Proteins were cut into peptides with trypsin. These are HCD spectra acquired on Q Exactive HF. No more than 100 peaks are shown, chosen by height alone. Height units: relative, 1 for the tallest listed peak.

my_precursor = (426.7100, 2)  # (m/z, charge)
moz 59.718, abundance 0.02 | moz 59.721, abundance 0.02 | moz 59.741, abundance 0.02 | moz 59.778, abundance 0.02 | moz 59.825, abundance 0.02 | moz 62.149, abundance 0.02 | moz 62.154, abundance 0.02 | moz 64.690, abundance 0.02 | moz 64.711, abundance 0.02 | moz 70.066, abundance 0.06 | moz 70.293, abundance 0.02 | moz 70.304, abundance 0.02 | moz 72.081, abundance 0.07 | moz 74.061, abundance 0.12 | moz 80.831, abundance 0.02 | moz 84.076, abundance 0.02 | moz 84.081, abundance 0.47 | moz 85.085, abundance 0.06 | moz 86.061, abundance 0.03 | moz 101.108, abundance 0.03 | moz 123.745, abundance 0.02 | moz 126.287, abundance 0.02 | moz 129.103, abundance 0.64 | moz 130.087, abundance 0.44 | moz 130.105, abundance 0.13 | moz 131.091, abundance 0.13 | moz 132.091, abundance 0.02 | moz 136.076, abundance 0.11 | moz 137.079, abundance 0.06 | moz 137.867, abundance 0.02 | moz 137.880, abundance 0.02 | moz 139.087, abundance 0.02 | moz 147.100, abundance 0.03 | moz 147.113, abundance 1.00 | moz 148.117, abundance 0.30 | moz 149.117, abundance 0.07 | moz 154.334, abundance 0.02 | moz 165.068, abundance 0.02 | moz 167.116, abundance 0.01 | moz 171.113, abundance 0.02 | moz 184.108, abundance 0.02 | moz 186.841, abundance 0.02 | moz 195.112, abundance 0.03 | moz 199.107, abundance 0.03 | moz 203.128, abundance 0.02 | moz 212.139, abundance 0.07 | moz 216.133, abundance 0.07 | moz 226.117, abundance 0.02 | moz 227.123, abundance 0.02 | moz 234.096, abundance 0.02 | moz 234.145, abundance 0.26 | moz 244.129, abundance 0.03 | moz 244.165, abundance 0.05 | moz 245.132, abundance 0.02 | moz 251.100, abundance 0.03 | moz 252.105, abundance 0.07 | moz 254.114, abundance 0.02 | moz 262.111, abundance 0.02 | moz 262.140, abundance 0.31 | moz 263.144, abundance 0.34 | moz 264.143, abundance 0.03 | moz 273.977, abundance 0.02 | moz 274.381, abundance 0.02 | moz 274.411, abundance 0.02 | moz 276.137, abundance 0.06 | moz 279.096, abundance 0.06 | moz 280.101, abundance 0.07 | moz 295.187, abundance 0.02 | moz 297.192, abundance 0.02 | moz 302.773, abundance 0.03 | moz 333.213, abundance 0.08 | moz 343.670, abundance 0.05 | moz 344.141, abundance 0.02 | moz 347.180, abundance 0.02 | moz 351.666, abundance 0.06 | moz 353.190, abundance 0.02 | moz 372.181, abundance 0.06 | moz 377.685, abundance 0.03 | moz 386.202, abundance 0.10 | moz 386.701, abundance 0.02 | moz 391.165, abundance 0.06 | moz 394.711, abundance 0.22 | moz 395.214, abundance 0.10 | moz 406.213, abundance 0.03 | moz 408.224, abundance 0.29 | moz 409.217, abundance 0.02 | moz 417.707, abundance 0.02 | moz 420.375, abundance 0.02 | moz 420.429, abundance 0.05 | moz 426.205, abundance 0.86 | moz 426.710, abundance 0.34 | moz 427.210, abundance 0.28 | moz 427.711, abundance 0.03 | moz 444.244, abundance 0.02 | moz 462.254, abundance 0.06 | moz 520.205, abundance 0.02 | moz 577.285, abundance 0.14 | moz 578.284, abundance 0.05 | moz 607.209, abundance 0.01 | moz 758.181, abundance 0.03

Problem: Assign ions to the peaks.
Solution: {"72.081": "Imm-V", "84.081": "Imm-K-17", "85.085": "Imm-K-17 isotope", "101.108": "Imm-K", "129.103": "y1-18", "130.087": "y1-17", "130.105": "y1-18 isotope", "131.091": "y1-17 isotope", "147.113": "y1", "148.117": "y1 isotope", "212.139": "b2-64", "216.133": "y2-18", "234.145": "y2", "276.137": "b2", "333.213": "y3", "353.190": "y6^2", "391.165": "b3", "394.711": "precursor-64^2", "395.214": "precursor-64^2 isotope", "417.707": "precursor-18^2", "426.710": "precursor^2", "427.210": "precursor^2 isotope", "427.711": "precursor^2 2nd isotope", "444.244": "y4-18", "462.254": "y4", "520.205": "b4", "577.285": "y5", "578.284": "y5 isotope"}

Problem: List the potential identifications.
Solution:
1. M(+15.99)KDEVSK	99%